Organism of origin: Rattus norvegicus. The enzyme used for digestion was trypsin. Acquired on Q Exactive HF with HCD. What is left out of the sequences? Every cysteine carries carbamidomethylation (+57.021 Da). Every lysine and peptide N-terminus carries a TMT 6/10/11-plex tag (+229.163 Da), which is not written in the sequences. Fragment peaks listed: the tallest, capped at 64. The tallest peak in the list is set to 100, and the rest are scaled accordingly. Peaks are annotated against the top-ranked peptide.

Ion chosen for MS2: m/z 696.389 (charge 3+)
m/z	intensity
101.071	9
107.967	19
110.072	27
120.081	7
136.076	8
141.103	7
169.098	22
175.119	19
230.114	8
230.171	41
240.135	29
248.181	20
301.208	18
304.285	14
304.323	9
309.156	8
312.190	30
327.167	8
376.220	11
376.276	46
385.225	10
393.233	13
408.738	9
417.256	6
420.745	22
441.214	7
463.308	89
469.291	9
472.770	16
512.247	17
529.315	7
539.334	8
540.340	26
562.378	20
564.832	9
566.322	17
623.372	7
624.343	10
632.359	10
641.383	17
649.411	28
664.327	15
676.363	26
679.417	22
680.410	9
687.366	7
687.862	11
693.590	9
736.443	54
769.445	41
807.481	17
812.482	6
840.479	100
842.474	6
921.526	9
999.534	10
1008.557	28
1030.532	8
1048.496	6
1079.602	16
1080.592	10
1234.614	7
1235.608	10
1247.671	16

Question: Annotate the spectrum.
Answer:
376.28: y1
463.31: y2
562.38: y3
649.41: y4
736.44: y5
807.48: y6
921.53: y7
1247.67: y11
624.34: y11^2+
301.21: b1
469.29: b3
540.34: b4
641.38: b5
769.45: b6
840.48: b7
1008.56: b9
1079.60: b10
623.37: b5-H2O
812.48: a7
141.10: PA-CO internal
169.10: PA internal
230.11: TQ internal
240.14: PAA internal
327.17: PAAS internal
441.21: PAASN internal
512.25: PAASNA internal
101.07: imm Q
230.17: tag ion

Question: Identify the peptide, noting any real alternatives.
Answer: APAATQAPAASNASSVSK, probability 0.99

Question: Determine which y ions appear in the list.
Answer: y1, y2, y3, y4, y5, y6, y7 and y11.